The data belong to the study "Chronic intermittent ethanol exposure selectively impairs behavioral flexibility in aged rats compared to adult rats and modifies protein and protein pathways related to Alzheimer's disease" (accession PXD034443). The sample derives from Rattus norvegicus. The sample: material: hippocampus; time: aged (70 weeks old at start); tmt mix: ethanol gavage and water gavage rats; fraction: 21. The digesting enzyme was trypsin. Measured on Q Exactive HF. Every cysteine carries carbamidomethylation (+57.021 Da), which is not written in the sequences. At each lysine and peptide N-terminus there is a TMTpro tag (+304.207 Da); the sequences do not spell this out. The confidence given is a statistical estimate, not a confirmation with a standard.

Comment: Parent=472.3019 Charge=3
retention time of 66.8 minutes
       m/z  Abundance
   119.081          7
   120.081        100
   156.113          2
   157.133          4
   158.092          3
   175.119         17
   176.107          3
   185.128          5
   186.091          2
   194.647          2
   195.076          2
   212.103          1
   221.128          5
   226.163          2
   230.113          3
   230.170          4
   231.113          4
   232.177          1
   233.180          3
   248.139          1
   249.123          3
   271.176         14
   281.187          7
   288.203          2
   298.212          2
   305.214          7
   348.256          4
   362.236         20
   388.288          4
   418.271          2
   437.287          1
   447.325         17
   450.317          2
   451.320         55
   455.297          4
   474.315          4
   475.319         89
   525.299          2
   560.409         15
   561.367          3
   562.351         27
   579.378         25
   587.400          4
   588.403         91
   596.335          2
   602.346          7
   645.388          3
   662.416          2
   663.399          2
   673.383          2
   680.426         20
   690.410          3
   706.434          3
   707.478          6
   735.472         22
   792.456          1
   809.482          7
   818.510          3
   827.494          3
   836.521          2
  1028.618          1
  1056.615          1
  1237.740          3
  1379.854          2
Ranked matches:
  ILGFTQK - 0.55
Neutral mass: 1413.884 Da
Fragment annotation: 120.08: Imm-F, 588.40: b3+, 451.32: y1+, 562.35: y2-NH3+, 579.38: y2+, 735.47: b4+, 680.43: y3+, 560.41: a3+, 305.21: cleaved tag, 809.48: y4-H2O+, 707.48: a4+, 221.13: internal FT-CO, 231.11: internal FT-H2O, 230.11: internal TQ, 818.51: b5-H2O+, 249.12: internal FT, 561.37: y2-H2O+, 827.49: y4+, 663.40: y3-NH3+, 226.16: y1++, 836.52: b5+, 662.42: y3-H2O+, 212.10: internal TQ-H2O